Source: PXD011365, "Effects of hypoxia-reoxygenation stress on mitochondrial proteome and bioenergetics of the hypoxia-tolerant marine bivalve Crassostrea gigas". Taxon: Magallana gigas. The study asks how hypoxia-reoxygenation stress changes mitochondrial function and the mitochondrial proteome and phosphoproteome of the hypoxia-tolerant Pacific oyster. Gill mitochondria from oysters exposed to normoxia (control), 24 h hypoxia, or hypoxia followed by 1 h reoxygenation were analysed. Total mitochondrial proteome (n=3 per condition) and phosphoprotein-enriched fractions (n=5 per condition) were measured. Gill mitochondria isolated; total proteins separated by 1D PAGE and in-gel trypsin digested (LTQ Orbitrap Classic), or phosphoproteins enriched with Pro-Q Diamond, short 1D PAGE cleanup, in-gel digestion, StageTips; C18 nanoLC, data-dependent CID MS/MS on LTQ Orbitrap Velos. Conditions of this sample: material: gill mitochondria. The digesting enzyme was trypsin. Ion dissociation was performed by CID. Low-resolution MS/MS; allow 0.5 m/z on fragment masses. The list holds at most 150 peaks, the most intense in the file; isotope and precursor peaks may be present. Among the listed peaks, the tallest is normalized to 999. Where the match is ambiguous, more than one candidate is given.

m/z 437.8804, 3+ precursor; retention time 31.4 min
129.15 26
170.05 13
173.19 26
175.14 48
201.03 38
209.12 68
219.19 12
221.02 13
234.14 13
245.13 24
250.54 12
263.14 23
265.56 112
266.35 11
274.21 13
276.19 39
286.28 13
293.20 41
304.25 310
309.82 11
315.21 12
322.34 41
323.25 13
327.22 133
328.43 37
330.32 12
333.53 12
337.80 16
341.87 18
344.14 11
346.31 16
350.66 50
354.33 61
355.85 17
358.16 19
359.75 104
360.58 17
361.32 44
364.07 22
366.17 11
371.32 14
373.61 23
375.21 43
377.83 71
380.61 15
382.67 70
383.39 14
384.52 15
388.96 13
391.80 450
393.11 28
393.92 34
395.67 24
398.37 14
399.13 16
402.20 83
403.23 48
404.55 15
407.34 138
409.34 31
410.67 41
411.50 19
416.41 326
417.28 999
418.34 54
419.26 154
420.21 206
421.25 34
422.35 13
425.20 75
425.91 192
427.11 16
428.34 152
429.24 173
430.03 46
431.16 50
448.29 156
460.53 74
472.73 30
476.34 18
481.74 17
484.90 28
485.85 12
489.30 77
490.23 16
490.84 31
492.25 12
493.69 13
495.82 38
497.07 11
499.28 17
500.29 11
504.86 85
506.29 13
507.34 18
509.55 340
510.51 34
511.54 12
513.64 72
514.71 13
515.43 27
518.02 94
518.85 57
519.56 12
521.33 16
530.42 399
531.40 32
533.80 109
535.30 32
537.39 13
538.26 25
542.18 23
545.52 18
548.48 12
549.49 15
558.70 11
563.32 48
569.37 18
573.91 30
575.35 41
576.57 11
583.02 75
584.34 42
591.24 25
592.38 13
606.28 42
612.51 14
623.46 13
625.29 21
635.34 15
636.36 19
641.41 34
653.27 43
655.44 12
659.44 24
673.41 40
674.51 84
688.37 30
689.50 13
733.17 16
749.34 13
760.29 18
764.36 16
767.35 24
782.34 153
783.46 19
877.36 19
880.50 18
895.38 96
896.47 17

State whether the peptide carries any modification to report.
Yes. On the peptide: oxidation on M4.

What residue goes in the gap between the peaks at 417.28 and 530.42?
Gap of 113.14 observed, consistent with residue mass 113.08 for leucine or isoleucine (L/I).

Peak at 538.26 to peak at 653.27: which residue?
The step is 115.01; aspartate (D) has residue mass 115.03 and matches it.

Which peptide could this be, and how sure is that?
FKDM[Oxidation]DELIER
Certainty: secure, 99%

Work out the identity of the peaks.
175.14 y1+, 304.25 y2+, 417.28 y3+, 530.42 y4+, 659.44 y5+, 276.19 b2+, 538.26 b4+, 653.27 b5+, 327.22 b5++, 782.34 b6+, 391.80 b6++, 895.38 b7+, 448.29 b7++, 504.86 b8++, 418.34 y3+ M+1, 531.40 y4+ M+1, 783.46 b6+ M+1, 896.47 b7+ M+1

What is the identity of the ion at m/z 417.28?
The signal at m/z 417.28 corresponds to y3+, namely the last 3 residues (IER), charge 1+.

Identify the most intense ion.
That's y3+ at m/z 417.28, in other words the last 3 residues (IER), charge 1+.